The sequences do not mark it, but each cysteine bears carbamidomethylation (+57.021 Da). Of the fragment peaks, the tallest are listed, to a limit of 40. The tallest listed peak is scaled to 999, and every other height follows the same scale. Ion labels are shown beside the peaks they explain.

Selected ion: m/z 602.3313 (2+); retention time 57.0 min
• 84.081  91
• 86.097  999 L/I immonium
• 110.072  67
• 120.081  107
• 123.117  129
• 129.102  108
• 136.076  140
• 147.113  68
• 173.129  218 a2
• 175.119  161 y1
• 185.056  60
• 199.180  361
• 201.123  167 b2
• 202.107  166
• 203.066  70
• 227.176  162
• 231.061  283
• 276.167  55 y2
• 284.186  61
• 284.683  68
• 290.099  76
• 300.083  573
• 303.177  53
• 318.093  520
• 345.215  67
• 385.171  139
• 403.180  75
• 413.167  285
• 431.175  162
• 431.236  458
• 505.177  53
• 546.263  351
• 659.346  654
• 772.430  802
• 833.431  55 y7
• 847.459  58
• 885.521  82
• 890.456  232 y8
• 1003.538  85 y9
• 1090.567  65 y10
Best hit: ISIGSEVLETR
Probability correct: 0.99
Other contenders: n/a
Modified residues: none | Chemical formula: C51H90N14O19 | Theoretical neutral mass: 1202.6507 Da | Protein: C2 domain-containing protein (Esi_0145_0021, D8LF91) | Location: 706-716 | Species: Ectocarpus siliculosus | Residues the ladder does not order: S5-E9
Apparently also in the isolation window: DDSIILDGAGAR, 2+, precursor 601.80. Ions: b2 231.06, y3 303.18, b3 318.09, b4 431.18, y5 431.24, y6 546.26, y7 659.35, y8 772.43

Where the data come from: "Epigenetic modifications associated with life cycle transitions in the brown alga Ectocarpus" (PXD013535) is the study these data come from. The sample derives from Ectocarpus siliculosus. Conditions of this sample: strain: Ec32; material: histones from isolated nuclei; extract: acid-extracted histones, SDS-PAGE gel band, protease digest. Cleaved with trypsin. The instrument was Q Exactive HF-X, and the fragmentation method was HCD.